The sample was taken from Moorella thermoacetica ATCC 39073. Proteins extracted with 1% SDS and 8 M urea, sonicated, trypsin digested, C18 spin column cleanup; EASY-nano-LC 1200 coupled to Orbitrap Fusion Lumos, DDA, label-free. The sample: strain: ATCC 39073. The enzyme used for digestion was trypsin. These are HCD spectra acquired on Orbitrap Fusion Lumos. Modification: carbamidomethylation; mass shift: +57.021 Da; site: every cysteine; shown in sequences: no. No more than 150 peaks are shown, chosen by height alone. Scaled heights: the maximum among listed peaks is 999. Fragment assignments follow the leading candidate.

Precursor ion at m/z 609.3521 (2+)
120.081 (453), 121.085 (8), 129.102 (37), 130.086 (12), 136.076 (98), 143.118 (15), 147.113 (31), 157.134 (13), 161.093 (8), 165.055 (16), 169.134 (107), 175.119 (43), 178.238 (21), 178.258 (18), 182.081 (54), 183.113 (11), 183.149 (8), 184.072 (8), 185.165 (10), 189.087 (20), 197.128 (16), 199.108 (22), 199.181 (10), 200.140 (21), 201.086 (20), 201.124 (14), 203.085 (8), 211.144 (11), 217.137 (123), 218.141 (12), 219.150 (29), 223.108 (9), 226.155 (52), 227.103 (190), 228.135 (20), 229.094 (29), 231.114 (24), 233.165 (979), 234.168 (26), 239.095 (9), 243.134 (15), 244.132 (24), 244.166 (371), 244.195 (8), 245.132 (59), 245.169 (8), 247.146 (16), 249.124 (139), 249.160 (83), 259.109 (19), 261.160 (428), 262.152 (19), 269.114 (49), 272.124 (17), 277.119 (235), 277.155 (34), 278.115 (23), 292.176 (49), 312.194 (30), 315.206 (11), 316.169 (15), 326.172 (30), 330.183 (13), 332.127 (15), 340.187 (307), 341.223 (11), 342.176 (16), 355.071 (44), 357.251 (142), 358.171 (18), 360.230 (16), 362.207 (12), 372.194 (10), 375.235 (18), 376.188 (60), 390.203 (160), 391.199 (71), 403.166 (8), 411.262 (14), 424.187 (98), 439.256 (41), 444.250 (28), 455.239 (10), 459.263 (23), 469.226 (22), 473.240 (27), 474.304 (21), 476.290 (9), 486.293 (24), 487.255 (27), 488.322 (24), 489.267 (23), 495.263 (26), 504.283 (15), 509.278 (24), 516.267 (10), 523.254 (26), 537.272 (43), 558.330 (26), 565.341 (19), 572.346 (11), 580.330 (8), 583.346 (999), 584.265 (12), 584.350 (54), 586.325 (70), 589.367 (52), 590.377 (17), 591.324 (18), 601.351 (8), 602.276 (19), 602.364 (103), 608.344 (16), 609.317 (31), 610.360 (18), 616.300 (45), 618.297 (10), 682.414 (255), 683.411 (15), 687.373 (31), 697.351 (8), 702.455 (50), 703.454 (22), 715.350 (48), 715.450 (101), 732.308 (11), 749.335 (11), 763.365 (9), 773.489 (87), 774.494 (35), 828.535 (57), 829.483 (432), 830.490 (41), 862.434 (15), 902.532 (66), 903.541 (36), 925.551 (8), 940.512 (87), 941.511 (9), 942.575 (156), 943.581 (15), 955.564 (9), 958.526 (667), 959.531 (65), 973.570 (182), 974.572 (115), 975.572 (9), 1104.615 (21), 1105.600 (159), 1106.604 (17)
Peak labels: y1 175.119, y4 488.322, y5 589.367, y6 702.455, y7 773.489, y8 902.532, y9 973.570, y10 1104.615, b2 245.132, b3 316.169, y5-NH3 572.346, y9-H2O 955.564, a2 217.137, a2 M+1 218.141, y6 M+1 703.454, y7 M+1 774.494, y8 M+1 903.541, y9 M+1 974.572, y9 M+2 975.572
First choice: LMAEALTSLLR (90%)
Formula: C53H96N14O16S
Theoretical neutral mass: 1216.6849 Da
Mass error: +3.9 ppm
Source protein: Uncharacterized protein (Moth_1808, Q2RHI1)
Position in protein: 77-87
Neutral mass: 1216.690 Da
Order not fixed by the main ion series: S8-L10
Further peaks fit a co-eluting peptide: LFEFVPELPK [z=2] - y1 147.113, y2 244.166, b2 261.160, y3 357.251, b3 390.203, y4 486.293, b4 537.272, y5 583.346, y6 682.414, y7 829.483, b7 862.434, y8 958.526, y9 1105.600